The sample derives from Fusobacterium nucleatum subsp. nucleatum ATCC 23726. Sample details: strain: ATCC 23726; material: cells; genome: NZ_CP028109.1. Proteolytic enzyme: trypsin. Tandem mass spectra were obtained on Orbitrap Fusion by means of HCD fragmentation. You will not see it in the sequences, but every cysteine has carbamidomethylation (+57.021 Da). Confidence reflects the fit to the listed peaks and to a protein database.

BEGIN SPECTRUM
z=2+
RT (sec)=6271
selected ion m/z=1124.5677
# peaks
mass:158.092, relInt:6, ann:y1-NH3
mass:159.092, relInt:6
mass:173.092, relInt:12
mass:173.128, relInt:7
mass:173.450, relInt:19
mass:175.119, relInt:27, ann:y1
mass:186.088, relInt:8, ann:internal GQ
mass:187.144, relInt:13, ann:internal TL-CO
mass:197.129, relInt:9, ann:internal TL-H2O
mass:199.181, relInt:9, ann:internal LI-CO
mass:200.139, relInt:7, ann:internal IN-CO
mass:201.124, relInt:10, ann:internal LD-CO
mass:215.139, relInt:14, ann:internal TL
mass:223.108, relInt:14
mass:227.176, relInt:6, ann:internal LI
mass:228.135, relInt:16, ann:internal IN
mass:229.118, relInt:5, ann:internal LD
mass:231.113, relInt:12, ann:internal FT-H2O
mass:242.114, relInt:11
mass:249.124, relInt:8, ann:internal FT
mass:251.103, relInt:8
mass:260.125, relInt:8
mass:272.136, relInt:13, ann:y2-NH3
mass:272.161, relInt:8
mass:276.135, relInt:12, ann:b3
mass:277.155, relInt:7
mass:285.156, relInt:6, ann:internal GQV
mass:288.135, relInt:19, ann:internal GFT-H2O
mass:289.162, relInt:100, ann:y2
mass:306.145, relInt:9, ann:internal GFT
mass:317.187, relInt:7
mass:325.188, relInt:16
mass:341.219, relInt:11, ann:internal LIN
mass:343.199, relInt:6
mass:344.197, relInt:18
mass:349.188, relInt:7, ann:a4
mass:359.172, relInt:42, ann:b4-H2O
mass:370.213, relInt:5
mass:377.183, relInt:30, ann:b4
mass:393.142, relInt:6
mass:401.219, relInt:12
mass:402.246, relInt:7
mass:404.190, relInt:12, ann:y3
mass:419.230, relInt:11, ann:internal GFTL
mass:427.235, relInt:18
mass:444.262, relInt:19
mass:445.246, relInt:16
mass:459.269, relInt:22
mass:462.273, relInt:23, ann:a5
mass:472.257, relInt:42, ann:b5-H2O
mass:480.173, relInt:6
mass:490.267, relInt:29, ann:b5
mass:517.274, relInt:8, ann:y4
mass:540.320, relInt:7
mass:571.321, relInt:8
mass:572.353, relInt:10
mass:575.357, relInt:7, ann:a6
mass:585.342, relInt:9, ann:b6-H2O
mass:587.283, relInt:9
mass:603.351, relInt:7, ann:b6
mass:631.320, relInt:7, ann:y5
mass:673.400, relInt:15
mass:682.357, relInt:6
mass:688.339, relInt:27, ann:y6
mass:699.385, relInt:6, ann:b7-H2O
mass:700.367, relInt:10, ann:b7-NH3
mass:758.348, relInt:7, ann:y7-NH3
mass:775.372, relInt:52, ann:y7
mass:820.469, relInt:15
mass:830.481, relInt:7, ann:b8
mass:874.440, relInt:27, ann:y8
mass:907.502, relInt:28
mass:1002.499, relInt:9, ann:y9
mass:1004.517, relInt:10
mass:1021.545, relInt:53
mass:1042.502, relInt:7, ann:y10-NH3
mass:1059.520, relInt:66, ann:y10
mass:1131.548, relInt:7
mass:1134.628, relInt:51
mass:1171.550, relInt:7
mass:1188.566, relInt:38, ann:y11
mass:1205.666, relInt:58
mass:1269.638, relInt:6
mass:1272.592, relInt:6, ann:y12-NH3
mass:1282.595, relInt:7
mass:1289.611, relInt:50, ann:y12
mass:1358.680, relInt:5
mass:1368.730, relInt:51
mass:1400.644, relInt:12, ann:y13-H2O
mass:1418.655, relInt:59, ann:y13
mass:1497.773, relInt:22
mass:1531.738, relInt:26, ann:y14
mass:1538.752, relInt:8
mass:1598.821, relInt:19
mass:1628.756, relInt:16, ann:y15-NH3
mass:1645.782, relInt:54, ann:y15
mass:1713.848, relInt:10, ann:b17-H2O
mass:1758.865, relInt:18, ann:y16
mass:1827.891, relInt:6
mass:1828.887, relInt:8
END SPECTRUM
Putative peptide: AGFTLINLETEGQVSGNLDNR (near certain)
Elemental formula: C95H154N28O35
Calculated mass: 2247.1131 Da
Precursor error: +3.4 ppm
Explained intensity: 61%
Bond coverage: 18 of 20
Protein match: Outer membrane autotransporter barrel domain protein (HMPREF0397_1639, D5REK4)
Protein positions: 393-413
Protein's organism: Fusobacterium nucleatum
Precursor neutral mass: 2247.121 Da
Order not fixed by the main ion series: A1-F3
Looks chimeric with: TASYNDTEYALNSFTLGGGIR [z=2] - 173.092 is b2, 260.125 is b3, 402.246 is y4, 459.269 is y5, 572.353 is y6, 673.400 is y7, 820.469 is y8, 907.502 is y9, 1021.545 is y10, 1134.628 is y11, 1205.666 is y12, 1368.730 is y13, 1497.773 is y14, 1598.821 is y15, 1827.891 is y17